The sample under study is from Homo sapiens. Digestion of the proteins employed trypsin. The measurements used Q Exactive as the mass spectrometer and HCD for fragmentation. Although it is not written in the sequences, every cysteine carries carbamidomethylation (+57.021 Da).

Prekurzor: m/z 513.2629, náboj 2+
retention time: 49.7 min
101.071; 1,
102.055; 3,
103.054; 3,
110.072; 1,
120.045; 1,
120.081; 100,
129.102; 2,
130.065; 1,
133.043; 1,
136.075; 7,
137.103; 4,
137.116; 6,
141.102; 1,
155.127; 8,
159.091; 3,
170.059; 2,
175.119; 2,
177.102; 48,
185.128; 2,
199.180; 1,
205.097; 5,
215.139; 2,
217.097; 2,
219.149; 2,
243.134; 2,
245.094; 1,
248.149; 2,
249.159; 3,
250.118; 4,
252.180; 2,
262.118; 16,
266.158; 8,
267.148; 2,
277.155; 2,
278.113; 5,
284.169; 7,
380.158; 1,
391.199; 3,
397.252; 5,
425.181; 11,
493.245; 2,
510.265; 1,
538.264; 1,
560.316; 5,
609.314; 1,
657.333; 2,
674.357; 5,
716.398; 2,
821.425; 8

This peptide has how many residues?
Residue count: 8.

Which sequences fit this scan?
GFFNYIEK[+8.0142] [very strong, 99%]

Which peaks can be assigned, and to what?
m/z 102.055: immonium E
m/z 120.081: immonium F
m/z 136.075: immonium Y
m/z 137.116: y1-H2O
m/z 155.127: y1
m/z 177.102: a2
m/z 205.097: b2
m/z 215.139: IE-CO internal
m/z 243.134: IE internal
m/z 249.159: YI-CO internal
m/z 250.118: NY-CO internal
m/z 262.118: FN internal
m/z 266.158: y2-H2O
m/z 277.155: YI internal
m/z 278.113: NY internal
m/z 284.169: y2
m/z 391.199: NYI internal
m/z 397.252: y3
m/z 425.181: FNY internal
m/z 538.264: FNYI internal
m/z 560.316: y4
m/z 657.333: y5-NH3
m/z 674.357: y5
m/z 821.425: y6

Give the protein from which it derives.
TATA box-binding protein-associated factor RNA polymerase I subunit D (TAF1D, Q9H5J8), residues 159 to 166.

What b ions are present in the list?
b2.

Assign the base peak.
Assignment for m/z 120.081: immonium F, i.e. the immonium ion of phenylalanine.

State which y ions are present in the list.
y1, y2, y3, y4, y5 and y6.